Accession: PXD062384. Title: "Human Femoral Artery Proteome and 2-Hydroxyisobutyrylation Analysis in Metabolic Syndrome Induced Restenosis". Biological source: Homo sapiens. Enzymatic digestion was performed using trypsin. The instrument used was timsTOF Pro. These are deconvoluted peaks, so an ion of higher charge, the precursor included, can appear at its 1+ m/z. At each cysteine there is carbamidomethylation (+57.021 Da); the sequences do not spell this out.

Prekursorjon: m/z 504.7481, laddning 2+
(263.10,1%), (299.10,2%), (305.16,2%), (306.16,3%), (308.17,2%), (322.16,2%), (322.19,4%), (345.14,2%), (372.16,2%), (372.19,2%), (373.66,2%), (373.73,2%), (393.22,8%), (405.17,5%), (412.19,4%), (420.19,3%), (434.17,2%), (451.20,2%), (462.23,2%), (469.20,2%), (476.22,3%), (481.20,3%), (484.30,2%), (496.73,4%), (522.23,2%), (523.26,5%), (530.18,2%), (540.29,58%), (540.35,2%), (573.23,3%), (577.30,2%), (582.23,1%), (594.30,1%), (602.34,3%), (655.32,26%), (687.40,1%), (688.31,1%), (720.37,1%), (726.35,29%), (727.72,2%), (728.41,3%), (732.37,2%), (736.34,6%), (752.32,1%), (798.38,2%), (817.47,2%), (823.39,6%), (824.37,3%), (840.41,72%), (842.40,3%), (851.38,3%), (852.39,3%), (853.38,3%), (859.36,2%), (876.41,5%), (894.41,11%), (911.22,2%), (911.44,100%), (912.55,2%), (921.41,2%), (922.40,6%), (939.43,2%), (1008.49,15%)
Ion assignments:
911.44  y_8
840.41  y_7
540.29  y_4
726.35  y_6
655.32  y_5
1008.49  prec
894.41  y_8-NH3
393.22  y_3
823.39  y_7-NH3
405.17  ADFA internal
523.26  y_4-NH3
322.19  y_2
412.19  y_7-NH3²⁺
305.16  y_2-NH3
451.20  b_5-H2O
469.20  b_5
Call: PANADFAFR
Estimated confidence: 99%
Error: -0.8 ppm; Matched intensity: 76%; Protein match: Kallistatin (SERPINA4, P29622); Observed mass: 1007.482 Da